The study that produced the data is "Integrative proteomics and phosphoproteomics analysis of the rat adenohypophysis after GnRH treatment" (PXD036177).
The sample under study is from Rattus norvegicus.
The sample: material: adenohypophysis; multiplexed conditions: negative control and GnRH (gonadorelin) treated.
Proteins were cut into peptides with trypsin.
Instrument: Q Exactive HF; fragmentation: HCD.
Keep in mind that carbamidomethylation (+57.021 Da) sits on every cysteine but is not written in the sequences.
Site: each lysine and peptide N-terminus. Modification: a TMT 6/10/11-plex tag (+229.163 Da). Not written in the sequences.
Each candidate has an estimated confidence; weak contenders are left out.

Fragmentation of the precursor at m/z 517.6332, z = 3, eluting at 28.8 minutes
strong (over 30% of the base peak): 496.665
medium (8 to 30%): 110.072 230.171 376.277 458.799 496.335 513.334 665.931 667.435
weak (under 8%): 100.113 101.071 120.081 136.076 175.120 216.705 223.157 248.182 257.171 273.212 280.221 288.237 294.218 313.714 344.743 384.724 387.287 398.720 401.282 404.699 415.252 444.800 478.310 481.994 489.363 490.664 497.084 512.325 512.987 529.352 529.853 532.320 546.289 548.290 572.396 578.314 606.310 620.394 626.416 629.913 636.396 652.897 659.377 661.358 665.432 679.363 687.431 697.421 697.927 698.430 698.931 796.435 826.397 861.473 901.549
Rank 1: NAYTM(+15.99)VLHK (high)
Elemental formula: C64[13C]8H117N15[15N]2O18S
Error: +5.5 ppm
Bonds covered: 7 of 8
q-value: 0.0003
Protein match: Cullin-3 (Cul3, B5DF89)
Residues: 60-68
Precursor neutral mass: 1549.878 Da
Order not fixed by the main ion series: N1-A2
Peak assignments: 376.277 y(1), 513.334 y(2), 257.171 y(2)++, 626.416 y(3), 313.714 y(3)++, 415.252 b(2), 578.314 b(3), 679.363 b(4), 826.397 b(5), 661.358 b(4)-H2O, 861.473 b(6)-CH4SO, 110.072 imm(H), 136.076 imm(Y), 230.171 whole tag